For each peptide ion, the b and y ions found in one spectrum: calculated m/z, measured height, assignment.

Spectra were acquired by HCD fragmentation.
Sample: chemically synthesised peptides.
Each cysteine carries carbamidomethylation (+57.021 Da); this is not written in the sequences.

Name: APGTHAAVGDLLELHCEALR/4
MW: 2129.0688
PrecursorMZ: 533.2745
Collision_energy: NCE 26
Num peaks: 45
169.097 9 b2+
175.119 4 y1+
232.616 13 b5++
268.135 32 b6++
288.203 1 y2+
300.157 1 y7+++
303.653 13 b7++
353.188 7 b8++
359.240 4 y3+
380.866 3 y9+++
381.698 2 b9++
393.190 25 y6++
418.561 4 y10+++
439.212 10 b10++
449.732 24 y7++
464.225 11 b5+
488.283 5 y4+
495.754 3 b11++
508.933 6 y13+++
514.253 30 y8++
535.262 16 b6+
552.296 1 b12++
570.795 52 y9++
601.977 14 y16+++
606.299 16 b7+
616.817 3 b13++
627.337 31 y10++
635.660 3 y17+++
648.313 21 y5+
654.667 77 y18+++
684.851 22 y11++
687.018 86 y19+++
705.368 8 b8+
713.361 100 y12++
762.389 3 b9+
762.896 35 y13++
785.372 19 y6+
798.414 22 y14++
833.933 11 y15++
877.416 11 b10+
898.456 9 y7+
902.462 1 y16++
990.500 6 b11+
1027.499 6 y8+
1140.583 1 y9+

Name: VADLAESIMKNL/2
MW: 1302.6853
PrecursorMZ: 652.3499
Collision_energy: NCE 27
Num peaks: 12
132.102 68 y1+
171.113 41 b2+
246.145 36 y2+
286.140 100 b3+
374.240 40 y3+
399.224 28 b4+
505.280 32 y4+
705.396 42 y6+
834.439 55 y7+
905.476 77 y8+
1133.587 63 y10+
1204.624 30 y11+

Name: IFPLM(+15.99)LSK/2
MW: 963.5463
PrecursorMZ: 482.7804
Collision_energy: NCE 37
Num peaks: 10
147.113 11 y1+
234.145 28 y2+
261.160 20 b2+
347.229 25 y3+
352.704 61 y6++
426.238 2 y7++
494.264 38 y4+
607.348 44 y5+
704.401 100 y6+
851.470 8 y7+

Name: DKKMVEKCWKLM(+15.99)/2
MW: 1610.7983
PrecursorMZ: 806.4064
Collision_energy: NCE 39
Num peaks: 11
166.053 100 y1+
244.129 35 b2+
279.137 56 y2+
372.224 29 b3+
407.232 50 y3+
503.265 46 b4+
593.312 24 y4+
602.333 27 b5+
603.294 32 b9++
731.376 17 b6+
753.342 28 y5+

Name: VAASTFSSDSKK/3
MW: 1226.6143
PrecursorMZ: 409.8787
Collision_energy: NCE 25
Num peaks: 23
147.113 6 y1+
171.113 41 b2+
181.624 1 y3++
239.137 1 y4++
242.150 5 b3+
275.208 2 y2+
282.653 3 y5++
326.169 7 y6++
329.182 1 b4+
362.240 9 y3+
399.703 9 y7++
430.230 3 b5+
450.227 21 y8++
477.267 8 y4+
493.743 44 y9++
529.262 100 y10++
564.299 24 y5+
564.780 100 y11++
577.298 2 b6+
651.331 51 y6+
798.399 36 y7+
899.447 13 y8+
986.479 9 y9+

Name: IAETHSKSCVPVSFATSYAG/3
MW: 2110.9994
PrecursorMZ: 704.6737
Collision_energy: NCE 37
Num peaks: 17
147.076 100 y2+
185.128 42 b2+
310.140 8 y3+
314.171 9 b3+
415.219 8 b4+
552.278 34 b5+
557.271 35 b10++
605.798 32 b11++
639.310 26 b6+
655.332 46 b12++
698.848 84 b13++
767.405 24 b7+
772.382 59 b14++
807.901 9 b15++
1014.467 11 b9+
1113.536 86 b10+
1309.657 11 b12+

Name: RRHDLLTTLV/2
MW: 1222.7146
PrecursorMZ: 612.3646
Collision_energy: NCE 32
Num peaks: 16
118.086 6 y1+
231.170 31 y2+
313.210 21 b2+
332.218 8 y3+
339.693 28 b5++
396.235 53 b6++
433.266 10 y4+
446.759 32 b7++
450.268 16 b3+
497.283 92 b8++
553.825 100 b9++
565.295 82 b4+
659.434 10 y6+
678.379 8 b5+
911.520 6 y8+
993.559 5 b8+

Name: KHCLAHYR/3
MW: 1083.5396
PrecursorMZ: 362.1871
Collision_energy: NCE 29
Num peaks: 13
175.119 40 y1+
238.124 38 y3++
266.161 4 b2+
273.643 9 y4++
338.182 74 y2+
374.190 3 b6++
410.200 27 y6++
426.192 8 b3+
475.241 74 y3+
478.730 64 y7++
546.278 73 y4+
659.362 62 y5+
819.393 100 y6+

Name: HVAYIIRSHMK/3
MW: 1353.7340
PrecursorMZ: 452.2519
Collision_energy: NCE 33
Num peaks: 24
147.113 82 y1+
208.110 2 y3++
237.135 100 b2+
278.153 32 y2+
308.172 13 b3+
386.218 3 y6++
415.212 4 y3+
427.256 6 b7++
442.760 17 y7++
470.772 10 b8++
471.235 16 b4+
502.244 8 y4+
524.292 13 y8++
539.301 38 b9++
559.811 57 y9++
584.319 9 b5+
604.821 8 b10++
609.345 29 y10++
658.345 11 y5+
771.429 20 y6+
884.513 17 y7+
940.536 15 b8+
1047.577 8 y8+
1118.614 4 y9+

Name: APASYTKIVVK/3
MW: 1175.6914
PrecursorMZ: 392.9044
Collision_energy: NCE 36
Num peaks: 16
147.113 100 y1+
169.097 76 b2+
229.670 1 y4++
240.134 3 b3+
246.181 78 y2+
344.242 2 y6++
345.250 45 y3+
425.773 14 y7++
458.334 43 y4+
469.289 11 y8++
504.808 10 y9++
586.429 22 y5+
687.476 40 y6+
850.540 11 y7+
937.572 10 y8+
1008.609 5 y9+

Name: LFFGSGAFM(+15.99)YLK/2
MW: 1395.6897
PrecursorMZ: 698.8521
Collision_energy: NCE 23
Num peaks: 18
147.113 20 y1+
260.197 5 y2+
261.160 100 b2+
408.228 13 b3+
423.260 6 y3+
465.250 5 b4+
466.731 3 y8++
552.282 5 b5+
568.776 60 y10++
570.296 7 y4+
642.310 18 y11++
717.364 16 y5+
788.401 11 y6+
827.409 8 b8+
845.423 25 y7+
932.455 17 y8+
989.476 44 y9+
1136.544 57 y10+

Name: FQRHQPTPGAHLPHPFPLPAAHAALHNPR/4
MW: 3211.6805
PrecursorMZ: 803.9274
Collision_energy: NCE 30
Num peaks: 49
175.119 15 y1+
272.172 18 y2+
386.215 13 y3+
389.720 8 y7++
432.235 8 b3+
448.230 16 b7++
458.249 54 y8++
493.768 11 y9++
523.274 33 y4+
535.611 8 b14+++
560.786 14 b10++
569.294 12 b4+
577.812 49 y11++
582.650 11 y16+++
615.001 24 y17+++
616.985 16 b16+++
629.315 100 b11++
636.358 28 y5+
649.336 8 b17+++
682.881 71 y13++
685.857 98 b12++
687.031 18 b18+++
697.353 21 b5+
707.395 75 y6+
734.384 40 b13++
743.061 19 b20+++
756.415 17 y14++
766.740 10 b21+++
773.419 11 y22+++
778.432 87 y7+
802.913 52 b14++
812.426 22 b22+++
836.105 21 b23+++
859.784 30 b24+++
873.471 10 y16++
895.453 16 b7+
897.479 10 b25+++
915.491 27 y8+
921.997 89 y17++
924.974 19 b16++
1030.042 22 b18++
1114.087 14 b20++
1120.565 21 b10+
1149.606 43 b21++
1154.618 36 y11+
1159.625 12 y22++
1257.624 11 b11+
1364.755 20 y13+
1370.708 32 b12+

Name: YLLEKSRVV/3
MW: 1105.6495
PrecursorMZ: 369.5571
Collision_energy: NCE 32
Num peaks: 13
118.086 16 y1+
217.155 3 y2+
277.155 6 b2+
294.695 10 y5++
359.216 8 y6++
373.256 7 y3+
415.758 23 y7++
445.758 8 b7++
460.288 61 y4+
472.300 11 y8++
588.383 89 y5+
717.425 100 y6+
830.509 17 y7+